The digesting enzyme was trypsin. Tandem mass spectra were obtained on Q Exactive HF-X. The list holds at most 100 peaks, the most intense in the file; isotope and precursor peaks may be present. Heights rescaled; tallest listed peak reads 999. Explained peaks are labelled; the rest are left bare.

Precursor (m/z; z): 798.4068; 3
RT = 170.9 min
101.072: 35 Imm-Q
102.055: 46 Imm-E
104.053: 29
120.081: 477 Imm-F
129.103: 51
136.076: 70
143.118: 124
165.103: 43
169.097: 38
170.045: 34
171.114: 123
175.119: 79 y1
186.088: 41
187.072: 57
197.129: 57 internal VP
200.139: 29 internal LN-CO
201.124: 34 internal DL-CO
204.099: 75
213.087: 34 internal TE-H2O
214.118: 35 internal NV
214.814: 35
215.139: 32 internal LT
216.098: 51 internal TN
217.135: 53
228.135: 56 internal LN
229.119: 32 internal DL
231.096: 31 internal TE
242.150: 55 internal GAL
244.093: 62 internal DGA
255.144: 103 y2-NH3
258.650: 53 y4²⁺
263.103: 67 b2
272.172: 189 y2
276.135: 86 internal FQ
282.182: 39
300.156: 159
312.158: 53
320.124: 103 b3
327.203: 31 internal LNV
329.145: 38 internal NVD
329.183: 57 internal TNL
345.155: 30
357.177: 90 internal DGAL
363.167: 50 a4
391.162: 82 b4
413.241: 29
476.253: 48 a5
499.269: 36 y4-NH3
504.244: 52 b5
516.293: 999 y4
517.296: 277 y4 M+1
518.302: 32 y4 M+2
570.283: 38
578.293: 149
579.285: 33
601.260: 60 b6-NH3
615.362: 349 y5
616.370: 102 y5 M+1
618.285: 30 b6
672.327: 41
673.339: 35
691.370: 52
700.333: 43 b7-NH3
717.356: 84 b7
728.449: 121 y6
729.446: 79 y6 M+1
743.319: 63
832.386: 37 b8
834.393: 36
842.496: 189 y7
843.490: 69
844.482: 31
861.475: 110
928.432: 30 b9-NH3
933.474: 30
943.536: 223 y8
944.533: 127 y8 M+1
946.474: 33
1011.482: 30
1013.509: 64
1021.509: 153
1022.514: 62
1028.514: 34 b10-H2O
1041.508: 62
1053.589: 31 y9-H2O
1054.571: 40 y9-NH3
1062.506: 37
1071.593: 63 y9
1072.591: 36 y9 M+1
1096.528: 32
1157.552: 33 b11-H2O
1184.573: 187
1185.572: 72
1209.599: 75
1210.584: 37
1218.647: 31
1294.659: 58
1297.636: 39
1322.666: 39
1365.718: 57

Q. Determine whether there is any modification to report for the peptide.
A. No, there is none to report.

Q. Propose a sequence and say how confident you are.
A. {"FDGALNVDLTEFQTNLVPFPR": 0.99}

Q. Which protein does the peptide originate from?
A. Tubulin alpha chain (DPMN_057971, A0A9D4HCW2, Dreissena polymorpha), residues 245 to 265.